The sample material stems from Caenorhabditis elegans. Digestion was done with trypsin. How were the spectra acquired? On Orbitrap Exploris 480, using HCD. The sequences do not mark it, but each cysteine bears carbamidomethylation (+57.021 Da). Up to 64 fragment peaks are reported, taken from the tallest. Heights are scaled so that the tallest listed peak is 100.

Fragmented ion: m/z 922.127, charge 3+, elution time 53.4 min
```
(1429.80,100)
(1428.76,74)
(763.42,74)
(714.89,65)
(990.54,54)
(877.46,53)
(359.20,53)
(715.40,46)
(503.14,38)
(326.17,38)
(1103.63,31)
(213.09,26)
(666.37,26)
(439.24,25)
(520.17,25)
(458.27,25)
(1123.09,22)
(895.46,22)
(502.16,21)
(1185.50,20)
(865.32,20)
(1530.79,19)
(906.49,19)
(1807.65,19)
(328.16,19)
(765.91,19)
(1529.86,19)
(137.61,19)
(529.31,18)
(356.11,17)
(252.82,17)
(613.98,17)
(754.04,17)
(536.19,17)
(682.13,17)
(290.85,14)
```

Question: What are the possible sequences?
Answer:
* QEDM[+15.9949]PFTAEGLTPDIIINPHAVPSR | firm

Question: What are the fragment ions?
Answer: 763.42 = y7, 714.89 = y13(2+), 990.54 = y9, 877.46 = y8, 359.20 = y3, 503.14 = b4-17, 326.17 = PDI internal, 1103.63 = y10, 213.09 = PD internal, 666.37 = y6, 520.17 = b4, 458.27 = y4, 1123.09 = y21(2+), 502.16 = b4-18, 865.32 = b7, 906.49 = y17-17(2+), 1529.86 = y14, 529.31 = y5, 356.11 = b3-17

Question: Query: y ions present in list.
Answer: y3, y4, y5, y6, y7, y8, y9, y10, y13, y14 and y21.

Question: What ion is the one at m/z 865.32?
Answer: Identity of m/z 865.32: b7 - the first 7 residues (QEDMPFT), charge 1+.